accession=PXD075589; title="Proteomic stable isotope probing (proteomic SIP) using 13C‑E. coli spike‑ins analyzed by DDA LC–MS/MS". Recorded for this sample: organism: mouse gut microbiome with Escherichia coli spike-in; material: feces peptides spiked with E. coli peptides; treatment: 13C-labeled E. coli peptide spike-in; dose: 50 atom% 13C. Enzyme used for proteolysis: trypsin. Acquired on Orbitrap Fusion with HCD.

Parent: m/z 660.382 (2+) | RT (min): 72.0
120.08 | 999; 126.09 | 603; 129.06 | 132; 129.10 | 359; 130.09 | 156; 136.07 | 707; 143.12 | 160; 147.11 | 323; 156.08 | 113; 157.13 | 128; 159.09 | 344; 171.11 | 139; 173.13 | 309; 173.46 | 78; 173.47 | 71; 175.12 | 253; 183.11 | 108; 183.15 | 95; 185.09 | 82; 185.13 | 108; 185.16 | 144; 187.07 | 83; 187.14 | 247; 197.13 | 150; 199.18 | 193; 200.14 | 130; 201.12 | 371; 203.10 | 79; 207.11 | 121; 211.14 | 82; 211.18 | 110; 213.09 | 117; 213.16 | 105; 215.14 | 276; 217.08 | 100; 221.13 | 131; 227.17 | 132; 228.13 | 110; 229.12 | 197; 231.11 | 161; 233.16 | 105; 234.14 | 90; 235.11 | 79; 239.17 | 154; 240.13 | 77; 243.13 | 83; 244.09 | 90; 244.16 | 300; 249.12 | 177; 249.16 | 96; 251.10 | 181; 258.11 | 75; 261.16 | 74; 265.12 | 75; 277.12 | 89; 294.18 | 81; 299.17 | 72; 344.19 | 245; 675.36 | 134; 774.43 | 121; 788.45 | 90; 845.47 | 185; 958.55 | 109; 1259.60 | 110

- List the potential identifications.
  #1 FTILAVAEGAISK | secure

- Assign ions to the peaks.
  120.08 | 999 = immonium F; 126.09 | 603 = n/a; 129.06 | 132 = n/a; 129.10 | 359 = y1-18; 130.09 | 156 = y1-17; 136.07 | 707 = n/a; 143.12 | 160 = n/a; 147.11 | 323 = y1; 156.08 | 113 = n/a; 157.13 | 128 = n/a; 159.09 | 344 = n/a; 171.11 | 139 = n/a; 173.13 | 309 = n/a; 173.46 | 78 = n/a; 173.47 | 71 = n/a; 175.12 | 253 = n/a; 183.11 | 108 = n/a; 183.15 | 95 = n/a; 185.09 | 82 = n/a; 185.13 | 108 = n/a; 185.16 | 144 = n/a; 187.07 | 83 = n/a; 187.14 | 247 = n/a; 197.13 | 150 = n/a; 199.18 | 193 = n/a; 200.14 | 130 = n/a; 201.12 | 371 = n/a; 203.10 | 79 = n/a; 207.11 | 121 = n/a; 211.14 | 82 = n/a; 211.18 | 110 = n/a; 213.09 | 117 = n/a; 213.16 | 105 = n/a; 215.14 | 276 = n/a; 217.08 | 100 = n/a; 221.13 | 131 = a2; 227.17 | 132 = n/a; 228.13 | 110 = n/a; 229.12 | 197 = n/a; 231.11 | 161 = b2-18; 233.16 | 105 = n/a; 234.14 | 90 = y2; 235.11 | 79 = n/a; 239.17 | 154 = n/a; 240.13 | 77 = n/a; 243.13 | 83 = n/a; 244.09 | 90 = n/a; 244.16 | 300 = n/a; 249.12 | 177 = b2; 249.16 | 96 = n/a; 251.10 | 181 = n/a; 258.11 | 75 = internal-AEG; 261.16 | 74 = n/a; 265.12 | 75 = n/a; 277.12 | 89 = n/a; 294.18 | 81 = n/a; 299.17 | 72 = n/a; 344.19 | 245 = b3-18; 675.36 | 134 = y7; 774.43 | 121 = y8; 788.45 | 90 = n/a; 845.47 | 185 = b8; 958.55 | 109 = y10; 1259.60 | 110 = n/a

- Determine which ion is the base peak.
  That peak, m/z 120.08, is immonium F: the immonium ion of phenylalanine.

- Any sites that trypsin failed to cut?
  No missed sites.

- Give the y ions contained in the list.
  y1, y2, y7, y8 and y10.

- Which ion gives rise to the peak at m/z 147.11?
  You are looking at y1 at m/z 147.11, which corresponds to the last residue (K), charge 1+.